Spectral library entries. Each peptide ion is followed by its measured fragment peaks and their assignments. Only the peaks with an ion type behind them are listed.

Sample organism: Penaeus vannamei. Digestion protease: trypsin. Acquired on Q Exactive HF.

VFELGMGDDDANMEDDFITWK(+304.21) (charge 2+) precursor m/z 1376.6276
104.053	61	Imm-M
159.092	55	Imm-W
189.068	50	int GM
219.150	397	a2
243.133	50	int EL
247.144	463	b2
277.119	203	int FE
300.155	48	int ELG
376.187	341	b3
390.201	72	int FEL
447.220	76	int FELG
451.316	999	y1
518.296	52	a5
546.291	68	b5
637.396	489	y2
738.445	756	y3
851.531	181	y4
998.588	154	y5
1113.624	107	y6
1228.657	112	y7
1357.681	128	y8
1488.730	83	y9
1602.769	72	y10
Reliability: confident